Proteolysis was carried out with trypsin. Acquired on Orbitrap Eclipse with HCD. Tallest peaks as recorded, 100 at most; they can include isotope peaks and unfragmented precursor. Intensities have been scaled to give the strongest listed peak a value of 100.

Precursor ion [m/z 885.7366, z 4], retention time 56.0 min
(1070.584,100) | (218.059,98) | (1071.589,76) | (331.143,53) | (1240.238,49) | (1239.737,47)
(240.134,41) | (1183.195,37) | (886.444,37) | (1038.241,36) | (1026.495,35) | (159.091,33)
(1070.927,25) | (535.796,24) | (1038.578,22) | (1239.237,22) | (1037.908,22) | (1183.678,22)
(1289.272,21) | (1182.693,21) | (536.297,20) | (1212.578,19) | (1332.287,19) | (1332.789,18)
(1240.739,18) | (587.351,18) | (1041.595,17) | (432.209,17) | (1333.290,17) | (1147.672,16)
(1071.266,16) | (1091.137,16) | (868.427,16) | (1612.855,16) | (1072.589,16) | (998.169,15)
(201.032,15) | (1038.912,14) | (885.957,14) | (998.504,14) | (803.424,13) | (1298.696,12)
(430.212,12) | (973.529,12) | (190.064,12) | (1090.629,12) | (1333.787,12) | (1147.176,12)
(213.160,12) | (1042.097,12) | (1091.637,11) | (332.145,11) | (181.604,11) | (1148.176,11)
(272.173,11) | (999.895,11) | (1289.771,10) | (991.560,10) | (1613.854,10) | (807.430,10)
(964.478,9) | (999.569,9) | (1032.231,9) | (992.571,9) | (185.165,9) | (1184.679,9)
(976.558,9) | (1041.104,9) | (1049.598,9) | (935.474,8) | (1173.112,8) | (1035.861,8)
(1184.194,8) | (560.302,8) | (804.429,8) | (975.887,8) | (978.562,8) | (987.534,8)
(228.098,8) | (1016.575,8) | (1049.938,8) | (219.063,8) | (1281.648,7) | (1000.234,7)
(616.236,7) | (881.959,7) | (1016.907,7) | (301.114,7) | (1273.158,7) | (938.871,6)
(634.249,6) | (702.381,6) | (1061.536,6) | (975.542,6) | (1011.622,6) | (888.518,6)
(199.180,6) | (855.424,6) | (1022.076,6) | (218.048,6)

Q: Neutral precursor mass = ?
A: M = (m/z − 1.00728) × 4 = 3538.917 Da.

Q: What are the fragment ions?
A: 272.173 [y2]; 587.351 [y5]; 702.381 [y6]; 803.424 [y7]; 973.529 [y9]; 1070.584 [y10]; 535.796 [y10²⁺]; 1183.678 [y11]; 1298.696 [y12]; 1612.855 [y15]; 991.560 [y18²⁺]; 1041.104 [y19²⁺]; 1090.629 [y20²⁺]; 1147.176 [y21²⁺]; 1182.693 [y22²⁺]; 1239.237 [y23²⁺]; 1332.287 [y25²⁺]; 888.518 [y25³⁺]; 975.542 [y27³⁺]; 218.059 [b2]; 331.143 [b3]; 430.212 [b4]; 1281.648 [y12-NH3]; 190.064 [a2]; 185.165 [internal-IV-CO]; 213.160 [internal-IV]; 301.114 [internal-DAN]; 219.063 [b2+i]; 332.145 [b3+i]; 536.297 [y10²⁺+i]; 804.429 [y7+i]; 1071.589 [y10+i]; 1072.589 [y10+2i]; 1091.137 [y20²⁺+i]; 1091.637 [y20²⁺+2i]; 1147.672 [y21²⁺+i]; 1148.176 [y21²⁺+2i]; 1183.195 [y22²⁺+i]; 1184.679 [y11+i]; 1239.737 [y23²⁺+i]; 1240.238 [y23²⁺+2i]; 1240.739 [y23²⁺+3i]; 1332.789 [y25²⁺+i]; 1333.290 [y25²⁺+2i]; 1333.787 [y25²⁺+3i]; 1613.854 [y15+i]

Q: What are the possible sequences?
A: {"GC[Carbamidomethyl]IVDANM[Oxidation]SVLALVVLKKGEKDIPGLTDTTIPR": "99%"}

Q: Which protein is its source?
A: Small ribosomal subunit protein eS6 (RpS6, P29327), residues 99 to 131; the same sequence is also encoded elsewhere (other genes: 1).

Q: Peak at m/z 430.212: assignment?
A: The peak at m/z 430.212 is the ion b4, which here means the first 4 residues (GCIV), charge 1+.